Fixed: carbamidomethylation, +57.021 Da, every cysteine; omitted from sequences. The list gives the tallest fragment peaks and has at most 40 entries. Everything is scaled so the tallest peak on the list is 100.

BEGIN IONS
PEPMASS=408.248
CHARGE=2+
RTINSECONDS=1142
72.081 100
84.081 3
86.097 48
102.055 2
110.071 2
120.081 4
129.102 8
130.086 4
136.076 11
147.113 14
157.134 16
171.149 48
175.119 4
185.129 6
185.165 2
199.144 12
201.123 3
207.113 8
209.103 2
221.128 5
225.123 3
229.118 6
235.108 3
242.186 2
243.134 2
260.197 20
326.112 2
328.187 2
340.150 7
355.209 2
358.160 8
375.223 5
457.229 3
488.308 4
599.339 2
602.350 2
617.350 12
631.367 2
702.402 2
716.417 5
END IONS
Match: IEDVVIK (90%) or IALLEEK (10%)
Modifications: none; Molecular formula: C37H66N8O12; Monoisotopic mass: 814.4800 Da; Matched intensity: 72%; Bond coverage: 6 of 6; Residues the ladder does not order: none
Annotation for the leading candidate: {"147.113": "y1", "260.197": "y2", "702.402": "y6", "243.134": "b2", "358.160": "b3", "457.229": "b4", "129.102": "y1-H2O", "130.086": "y1-NH3", "242.186": "y2-H2O", "225.123": "b2-H2O", "340.150": "b3-H2O", "171.149": "int. VV-CO", "199.144": "int. VV", "72.081": "imm V", "84.081": "imm K-NH3", "86.097": "imm L/I", "102.055": "imm E"}

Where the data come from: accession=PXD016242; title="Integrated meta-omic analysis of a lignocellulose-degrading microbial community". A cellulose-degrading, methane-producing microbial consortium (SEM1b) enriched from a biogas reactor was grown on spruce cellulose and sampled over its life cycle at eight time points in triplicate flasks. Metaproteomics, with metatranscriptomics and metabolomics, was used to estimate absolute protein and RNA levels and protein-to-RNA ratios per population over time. Recorded for this sample: organism: SEM1b microbial consortium (Ruminiclostridium thermocellum, Coprothermobacter proteolyticus, Methanothermobacter thermautotrophicus and others); material: cells from culture; medium: spruce cellulose medium; time: 13 h. The peptides come from proteins digested with trypsin. The peptide ions were fragmented by HCD; the mass spectrometer was Q Exactive.